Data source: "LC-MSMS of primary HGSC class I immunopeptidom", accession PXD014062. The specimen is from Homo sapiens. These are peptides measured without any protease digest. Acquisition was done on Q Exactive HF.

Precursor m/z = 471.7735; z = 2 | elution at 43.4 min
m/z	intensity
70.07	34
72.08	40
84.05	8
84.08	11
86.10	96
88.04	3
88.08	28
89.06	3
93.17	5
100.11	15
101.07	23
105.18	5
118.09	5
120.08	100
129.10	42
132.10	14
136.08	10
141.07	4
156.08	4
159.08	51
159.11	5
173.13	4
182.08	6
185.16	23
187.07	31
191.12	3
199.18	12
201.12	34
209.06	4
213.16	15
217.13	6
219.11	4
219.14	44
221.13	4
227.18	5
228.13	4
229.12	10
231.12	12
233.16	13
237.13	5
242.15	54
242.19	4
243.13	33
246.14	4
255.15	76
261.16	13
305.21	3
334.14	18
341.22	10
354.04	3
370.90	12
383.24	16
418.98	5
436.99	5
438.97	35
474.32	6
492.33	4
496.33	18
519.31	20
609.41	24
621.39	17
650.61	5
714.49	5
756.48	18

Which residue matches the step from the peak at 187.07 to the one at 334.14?
The two peaks differ by 147.07; this matches phenylalanine (F), residue mass 147.07.

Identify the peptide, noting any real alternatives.
DAFLLKHV 99%

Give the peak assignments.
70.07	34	unassigned
72.08	40	immonium V
84.05	8	unassigned
84.08	11	immonium K-17
86.10	96	immonium L/I
88.04	3	a1
88.08	28	unassigned
89.06	3	unassigned
93.17	5	unassigned
100.11	15	unassigned
101.07	23	unassigned
105.18	5	unassigned
118.09	5	y1
120.08	100	immonium F
129.10	42	unassigned
132.10	14	unassigned
136.08	10	unassigned
141.07	4	unassigned
156.08	4	unassigned
159.08	51	a2
159.11	5	unassigned
173.13	4	unassigned
182.08	6	unassigned
185.16	23	unassigned
187.07	31	b2
191.12	3	internal AF-28
199.18	12	internal LL-28
201.12	34	unassigned
209.06	4	unassigned
213.16	15	unassigned
217.13	6	unassigned
219.11	4	internal AF
219.14	44	unassigned
221.13	4	unassigned
227.18	5	internal LL
228.13	4	unassigned
229.12	10	unassigned
231.12	12	unassigned
233.16	13	internal FL-28
237.13	5	y2-18
242.15	54	unassigned
242.19	4	internal LK
243.13	33	unassigned
246.14	4	unassigned
255.15	76	y2
261.16	13	internal FL
305.21	3	y5^2
334.14	18	b3
341.22	10	unassigned
354.04	3	unassigned
370.90	12	unassigned
383.24	16	y3
418.98	5	unassigned
436.99	5	unassigned
438.97	35	unassigned
474.32	6	unassigned
492.33	4	internal LLKH
496.33	18	y4
519.31	20	unassigned
609.41	24	y5
621.39	17	unassigned
650.61	5	unassigned
714.49	5	unassigned
756.48	18	y6

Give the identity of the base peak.
Assignment for m/z 120.08: immonium F, i.e. the immonium ion of phenylalanine.

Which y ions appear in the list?
y1, y2, y3, y4, y5 and y6.